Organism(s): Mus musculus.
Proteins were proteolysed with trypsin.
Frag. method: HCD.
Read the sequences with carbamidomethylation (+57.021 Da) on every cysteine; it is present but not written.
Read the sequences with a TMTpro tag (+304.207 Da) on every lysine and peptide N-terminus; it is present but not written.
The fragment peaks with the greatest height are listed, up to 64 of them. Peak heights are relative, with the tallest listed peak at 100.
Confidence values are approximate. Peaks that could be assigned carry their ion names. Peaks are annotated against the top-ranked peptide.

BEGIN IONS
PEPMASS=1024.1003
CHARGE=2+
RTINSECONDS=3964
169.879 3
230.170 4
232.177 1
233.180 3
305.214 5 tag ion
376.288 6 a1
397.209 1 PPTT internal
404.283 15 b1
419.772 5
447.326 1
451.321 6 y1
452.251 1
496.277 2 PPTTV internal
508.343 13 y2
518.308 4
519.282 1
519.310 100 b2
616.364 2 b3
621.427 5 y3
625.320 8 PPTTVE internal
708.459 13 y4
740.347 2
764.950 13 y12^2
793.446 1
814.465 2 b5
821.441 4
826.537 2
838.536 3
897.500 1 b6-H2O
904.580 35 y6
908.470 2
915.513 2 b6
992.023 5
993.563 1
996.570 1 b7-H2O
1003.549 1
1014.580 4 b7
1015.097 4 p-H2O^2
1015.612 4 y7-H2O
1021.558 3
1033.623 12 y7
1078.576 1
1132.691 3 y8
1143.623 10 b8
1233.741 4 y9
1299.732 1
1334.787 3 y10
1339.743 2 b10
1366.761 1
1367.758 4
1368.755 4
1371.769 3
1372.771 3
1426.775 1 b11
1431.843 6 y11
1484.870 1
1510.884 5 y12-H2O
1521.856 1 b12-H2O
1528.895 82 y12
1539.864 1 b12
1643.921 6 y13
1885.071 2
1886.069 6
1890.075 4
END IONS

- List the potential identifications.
  1) VDPPTTVEPVSLGK: 99%